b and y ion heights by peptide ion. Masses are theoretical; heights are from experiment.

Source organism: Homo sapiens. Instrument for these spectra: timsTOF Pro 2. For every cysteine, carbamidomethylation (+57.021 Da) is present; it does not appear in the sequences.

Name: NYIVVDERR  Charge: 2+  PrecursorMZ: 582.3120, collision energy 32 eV
278.11,51 = b2
331.22,20 = y2
391.20,72 = b3
460.26,69 = y3
575.29,92 = y4
674.36,40 = y5
704.36,100 = b6
773.43,88 = y6
833.40,51 = b7
886.51,24 = y7
989.51,29 = b8

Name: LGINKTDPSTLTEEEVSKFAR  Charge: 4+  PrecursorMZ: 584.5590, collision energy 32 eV
393.22,64 = y3
521.32,55 = y4
526.33,24 = b5
608.35,100 = y5
627.38,43 = b6
654.84,65 = y11++
705.37,58 = y12++
707.42,62 = y6
748.88,72 = y13++
839.46,93 = b8
965.51,34 = y8
969.49,39 = y17++
1195.60,50 = y10

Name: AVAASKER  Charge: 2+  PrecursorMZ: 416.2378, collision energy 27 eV
304.16,27 = y2
400.22,19 = b5
432.26,31 = y3
519.29,11 = y4
590.33,20 = y5
657.36,29 = b7
661.36,100 = y6
760.43,12 = y7

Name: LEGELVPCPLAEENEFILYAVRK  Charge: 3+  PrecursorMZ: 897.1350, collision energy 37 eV
243.13,22 = b2
300.16,30 = b3
402.28,19 = y3
429.20,26 = b4
542.28,82 = b5
636.38,58 = y5
641.35,67 = b6
749.47,18 = y6
755.90,15 = y12++
896.49,36 = y15++
898.43,16 = b8
976.50,32 = y16++
995.49,20 = b9
1009.62,14 = y8
1025.03,100 = y17++
1074.56,22 = y18++
1131.10,26 = y19++
1138.66,25 = y9
1224.14,15 = y21++
1252.70,10 = y10

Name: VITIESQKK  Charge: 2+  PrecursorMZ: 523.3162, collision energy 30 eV
275.21,41 = y2
490.30,100 = y4
619.34,63 = y5
732.43,49 = y6
833.47,43 = y7
946.56,49 = y8